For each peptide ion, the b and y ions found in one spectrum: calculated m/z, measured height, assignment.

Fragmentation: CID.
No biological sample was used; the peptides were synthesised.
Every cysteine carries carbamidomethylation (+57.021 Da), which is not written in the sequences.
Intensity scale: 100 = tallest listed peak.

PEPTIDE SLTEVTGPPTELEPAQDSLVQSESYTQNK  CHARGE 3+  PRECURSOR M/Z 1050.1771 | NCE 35
[
389.214 | 3 [y3]
431.214 | 3 [b4]
478.720 | 1 [y8 2+]
490.262 | 15 [y4]
530.282 | 7 [b5]
542.749 | 2 [y9 2+]
592.283 | 3 [y10 2+]
631.330 | 9 [b6]
648.825 | 2 [y11 2+]
653.325 | 11 [y5]
688.351 | 11 [b7]
692.341 | 3 [y12 2+]
740.357 | 22 [y6]
749.855 | 3 [y13 2+]
785.404 | 3 [b8]
813.884 | 5 [y14 2+]
849.402 | 4 [y15 2+]
869.400 | 13 [y7]
882.457 | 4 [b9]
897.929 | 100 [y16 2+]
956.432 | 32 [y8]
962.450 | 25 [y17 2+]
983.504 | 14 [b10]
1018.992 | 26 [y18 2+]
1083.513 | 8 [y19 2+]
1084.491 | 28 [y9]
1112.547 | 10 [b11]
1134.037 | 8 [y20 2+]
1182.564 | 6 [y21 2+]
1183.559 | 20 [y10]
1225.631 | 19 [b12]
1231.090 | 22 [y22 2+]
1259.601 | 37 [y23 2+]
1296.643 | 6 [y11]
1310.125 | 37 [y24 2+]
1354.674 | 62 [b13]
1359.659 | 7 [y25 2+]
1383.675 | 7 [y12]
1424.180 | 4 [y26 2+]
1451.726 | 2 [b14]
1498.702 | 5 [y13]
1522.764 | 3 [b15]
1531.246 | 3 [y28 2+]
1626.761 | 1 [y14]
1650.822 | 4 [b16]
1697.798 | 2 [y15]
1765.849 | 1 [b17]
1794.850 | 2 [y16]
1965.965 | 3 [b19]
]

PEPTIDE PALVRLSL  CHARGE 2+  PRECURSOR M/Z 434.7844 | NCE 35
[
132.102 | 1 [y1]
169.097 | 36 [b2]
219.134 | 4 [y2]
269.179 | 5 [b5 2+]
282.181 | 17 [b3]
325.721 | 5 [b6 2+]
332.218 | 1 [y3]
350.739 | 2 [y6 2+]
369.237 | 30 [b7 2+]
381.250 | 5 [b4]
488.319 | 19 [y4]
537.351 | 5 [b5]
587.388 | 46 [y5]
650.435 | 6 [b6]
700.472 | 100 [y6]
737.467 | 6 [b7]
771.509 | 36 [y7]
]

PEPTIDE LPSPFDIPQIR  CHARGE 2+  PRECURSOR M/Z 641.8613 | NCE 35
[
211.144 | 6 [b2]
288.203 | 11 [y2]
298.176 | 15 [b3]
313.703 | 13 [y5 2+]
395.229 | 1 [b4]
416.262 | 2 [y3]
444.751 | 6 [y7 2+]
493.277 | 93 [y8 2+]
513.314 | 100 [y4]
536.793 | 51 [y9 2+]
542.297 | 10 [b5]
585.319 | 67 [y10 2+]
626.398 | 55 [y5]
657.324 | 25 [b6]
741.425 | 36 [y6]
770.408 | 15 [b7]
888.494 | 17 [y7]
985.547 | 71 [y8]
995.520 | 6 [b9]
1072.579 | 41 [y9]
1108.604 | 8 [b10]
1169.631 | 3 [y10]
]

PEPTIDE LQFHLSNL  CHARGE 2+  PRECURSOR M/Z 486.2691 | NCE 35
[
242.150 | 36 [b2]
246.145 | 17 [y2]
333.177 | 11 [y3]
363.700 | 2 [b6 2+]
365.698 | 2 [y6 2+]
389.218 | 5 [b3]
420.722 | 53 [b7 2+]
429.727 | 12 [y7 2+]
446.261 | 19 [y4]
526.277 | 17 [b4]
583.320 | 9 [y5]
639.361 | 27 [b5]
726.393 | 39 [b6]
730.388 | 100 [y6]
840.436 | 34 [b7]
858.447 | 12 [y7]
]

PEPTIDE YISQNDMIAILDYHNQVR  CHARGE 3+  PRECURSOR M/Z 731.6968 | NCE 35
[
277.155 | 4 [b2]
408.709 | 1 [y6 2+]
614.825 | 2 [y10 2+]
671.367 | 2 [y11 2+]
794.401 | 3 [y13 2+]
816.411 | 1 [y6]
851.422 | 10 [y14 2+]
852.356 | 2 [b7]
915.452 | 5 [y15 2+]
931.438 | 1 [y7]
958.968 | 100 [y16 2+]
960.451 | 33 [b16 2+]
1044.522 | 1 [y8]
]

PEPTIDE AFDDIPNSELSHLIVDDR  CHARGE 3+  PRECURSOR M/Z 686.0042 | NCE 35
[
219.113 | 2 [b2]
290.146 | 2 [y2]
334.140 | 2 [b3]
449.167 | 3 [b4]
504.241 | 2 [y4]
534.296 | 6 [y9 2+]
562.251 | 15 [b5]
663.802 | 2 [b12 2+]
747.881 | 100 [y13 2+]
776.886 | 2 [b14 2+]
804.423 | 8 [y14 2+]
861.936 | 13 [y15 2+]
883.933 | 3 [b16 2+]
919.450 | 57 [y16 2+]
]

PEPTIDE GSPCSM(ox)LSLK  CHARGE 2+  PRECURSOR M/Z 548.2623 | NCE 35
[
347.229 | 1 [y3]
476.236 | 100 [y8 2+]
519.752 | 2 [y9 2+]
694.380 | 2 [y6]
949.412 | 3 [b9]
951.464 | 3 [y8]
]

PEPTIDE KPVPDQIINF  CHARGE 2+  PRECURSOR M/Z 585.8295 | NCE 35
[
166.086 | 6 [y1]
226.155 | 8 [b2]
280.129 | 44 [y2]
325.223 | 28 [b3]
389.727 | 6 [b7 2+]
393.213 | 33 [y3]
422.276 | 6 [b4]
446.269 | 19 [b8 2+]
503.290 | 83 [b9 2+]
506.297 | 11 [y4]
537.303 | 53 [b5]
634.356 | 11 [y5]
665.362 | 17 [b6]
749.383 | 8 [y6]
778.446 | 42 [b7]
846.436 | 33 [y7]
891.530 | 100 [b8]
945.504 | 14 [y8]
1005.573 | 25 [b9]
]

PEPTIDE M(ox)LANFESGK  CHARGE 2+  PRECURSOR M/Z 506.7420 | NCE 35
[
204.134 | 3 [y2]
261.127 | 30 [b2]
291.166 | 14 [y3]
332.164 | 15 [b3]
420.209 | 9 [y4]
446.207 | 5 [b4]
567.277 | 11 [y5]
593.275 | 3 [b5]
681.320 | 38 [y6]
722.318 | 6 [b6]
752.357 | 100 [y7]
809.350 | 2 [b7]
865.441 | 5 [y8]
866.371 | 3 [b8]
]

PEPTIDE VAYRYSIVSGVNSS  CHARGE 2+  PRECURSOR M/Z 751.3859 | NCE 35
[
307.125 | 9 [y3]
427.232 | 4 [b7 2+]
463.215 | 5 [y5]
490.277 | 5 [b4]
548.793 | 2 [b10 2+]
550.247 | 42 [y6]
584.801 | 3 [y11 2+]
598.327 | 8 [b11 2+]
649.315 | 31 [y7]
653.341 | 5 [b5]
655.349 | 15 [b12 2+]
666.333 | 8 [y12 2+]
698.865 | 64 [b13 2+]
740.373 | 6 [b6]
762.399 | 3 [y8]
849.431 | 3 [y9]
853.457 | 46 [b7]
952.525 | 100 [b8]
1012.495 | 4 [y10]
1039.557 | 26 [b9]
1096.579 | 8 [b10]
1168.596 | 1 [y11]
1195.647 | 47 [b11]
1309.690 | 3 [b12]
]

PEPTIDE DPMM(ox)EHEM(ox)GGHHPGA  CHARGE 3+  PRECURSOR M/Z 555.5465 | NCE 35
[
213.087 | 2 [b2]
244.129 | 21 [y3]
344.127 | 2 [b3]
379.136 | 2 [b6 2+]
381.188 | 1 [y4]
390.166 | 2 [y8 2+]
443.657 | 1 [b7 2+]
454.688 | 4 [y9 2+]
491.163 | 6 [b4]
517.175 | 46 [b8 2+]
518.247 | 100 [y5]
523.217 | 14 [y10 2+]
575.268 | 3 [y6]
587.738 | 9 [y11 2+]
620.205 | 2 [b5]
632.290 | 6 [y7]
642.726 | 5 [b11 2+]
661.256 | 21 [y12 2+]
711.255 | 51 [b12 2+]
726.776 | 28 [y13 2+]
757.264 | 2 [b6]
759.782 | 3 [b13 2+]
775.303 | 3 [y14 2+]
779.325 | 4 [y8]
788.292 | 4 [b14 2+]
]

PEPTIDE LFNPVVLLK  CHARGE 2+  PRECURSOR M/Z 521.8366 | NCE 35
[
260.197 | 5 [y2]
261.160 | 33 [b2]
334.739 | 2 [y6 2+]
373.281 | 5 [y3]
375.203 | 22 [b3]
391.760 | 18 [y7 2+]
465.295 | 4 [y8 2+]
472.349 | 3 [y4]
571.418 | 2 [y5]
668.471 | 56 [y6]
670.392 | 3 [b6]
782.513 | 100 [y7]
783.476 | 40 [b7]
896.560 | 3 [b8]
929.582 | 3 [y8]
]

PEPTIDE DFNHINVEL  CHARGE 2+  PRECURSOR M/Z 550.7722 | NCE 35
[
261.145 | 10 [y2]
360.213 | 4 [y3]
419.725 | 2 [y7 2+]
420.704 | 10 [b7 2+]
474.256 | 2 [y4]
485.225 | 100 [b8 2+]
493.259 | 2 [y8 2+]
514.204 | 2 [b4]
627.289 | 2 [b5]
741.331 | 9 [b6]
838.442 | 2 [y7]
840.400 | 43 [b7]
969.442 | 35 [b8]
]